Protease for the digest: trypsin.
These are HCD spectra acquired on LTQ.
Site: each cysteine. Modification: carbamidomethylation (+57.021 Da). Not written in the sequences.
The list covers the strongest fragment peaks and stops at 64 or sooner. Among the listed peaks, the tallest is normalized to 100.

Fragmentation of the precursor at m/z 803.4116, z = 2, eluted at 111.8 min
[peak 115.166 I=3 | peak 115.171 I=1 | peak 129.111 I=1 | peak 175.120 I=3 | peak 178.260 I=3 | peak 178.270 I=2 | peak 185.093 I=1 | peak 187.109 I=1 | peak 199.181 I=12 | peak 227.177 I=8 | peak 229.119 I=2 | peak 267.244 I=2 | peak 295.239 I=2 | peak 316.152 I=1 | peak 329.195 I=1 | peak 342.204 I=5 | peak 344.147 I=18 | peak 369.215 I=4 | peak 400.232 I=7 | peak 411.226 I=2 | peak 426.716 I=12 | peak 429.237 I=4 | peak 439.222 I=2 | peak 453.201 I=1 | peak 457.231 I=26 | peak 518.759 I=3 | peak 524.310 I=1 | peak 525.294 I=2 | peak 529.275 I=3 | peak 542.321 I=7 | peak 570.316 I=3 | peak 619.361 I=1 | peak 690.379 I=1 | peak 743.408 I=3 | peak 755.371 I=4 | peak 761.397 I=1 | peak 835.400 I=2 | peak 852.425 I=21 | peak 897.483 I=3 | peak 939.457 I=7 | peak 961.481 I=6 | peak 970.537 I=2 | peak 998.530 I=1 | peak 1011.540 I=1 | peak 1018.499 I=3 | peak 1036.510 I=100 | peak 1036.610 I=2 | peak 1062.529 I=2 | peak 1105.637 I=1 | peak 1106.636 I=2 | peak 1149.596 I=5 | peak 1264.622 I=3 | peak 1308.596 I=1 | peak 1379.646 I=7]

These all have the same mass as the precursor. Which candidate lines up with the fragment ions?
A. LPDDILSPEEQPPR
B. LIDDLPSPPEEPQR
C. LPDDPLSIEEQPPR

B fits best.

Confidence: firm
Fragment ions:
y1+: 175.120
internal-PS: 185.093
a2+: 199.181
b2+: 227.177
internal-ID: 229.119
b3+: 342.204
internal-IDD: 344.147
y3+: 400.232
y7++: 426.716
a4+: 429.237
b4-H2O+: 439.222
internal-PPEE: 453.201
b4+: 457.231
y9++: 518.759
y4+: 529.275
a5+: 542.321
b5+: 570.316
y6+: 755.371
y7-NH3+: 835.400
y7+: 852.425
y8+: 939.457
y9-H2O+: 1018.499
y9+: 1036.510
y10+: 1149.596
y11+: 1264.622
y12+: 1379.646